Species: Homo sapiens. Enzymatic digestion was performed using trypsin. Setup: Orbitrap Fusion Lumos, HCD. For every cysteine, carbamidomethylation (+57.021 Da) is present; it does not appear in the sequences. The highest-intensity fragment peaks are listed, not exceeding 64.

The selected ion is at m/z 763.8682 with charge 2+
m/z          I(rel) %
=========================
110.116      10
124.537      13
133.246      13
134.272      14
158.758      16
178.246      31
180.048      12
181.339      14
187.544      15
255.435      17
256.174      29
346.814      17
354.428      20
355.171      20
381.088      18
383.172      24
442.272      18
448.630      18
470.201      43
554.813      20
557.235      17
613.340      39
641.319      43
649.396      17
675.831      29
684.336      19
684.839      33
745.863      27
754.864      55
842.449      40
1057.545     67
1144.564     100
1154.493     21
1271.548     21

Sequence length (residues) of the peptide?
Residue count: 16.

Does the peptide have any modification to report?
Yes, the peptide is modified: a heavy SILAC label on K16.

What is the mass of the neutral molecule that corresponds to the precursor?
M = (m/z − 1.00728) × 2 = 1525.722 Da.

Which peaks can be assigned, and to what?
y2 +TK[+8.0142] at 256.174 | y4 +SV at 442.272 | y7 +GGG at 613.340 | y9 +TQ at 842.449 | y11 +SQ at 1057.545 | y12 +S at 1144.564 | y13(2+) +H at 641.319 | y14(2+) +S at 684.839 | b4 at 383.172 | b5 +S at 470.201 | b6 +S at 557.235 | b14 at 1271.548 | y14-H2O(2+) at 675.831 | b13-H2O at 1154.493 | a4 at 355.171 | p-H2O(2+) at 754.864

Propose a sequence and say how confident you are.
ASSHSSQTQGGGSVTK[+8.0142]
How sure: very strong
Other contenders: none in contention

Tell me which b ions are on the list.
b4, b5, b6 and b14.

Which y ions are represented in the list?
y2, y4, y7, y9, y11, y12, y13 and y14.

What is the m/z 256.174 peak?
The signal at m/z 256.174 is annotated y2: the last 2 residues (TK), charge 1+.

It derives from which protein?
Prelamin-A/C (LMNA, P02545), residues 402 to 417.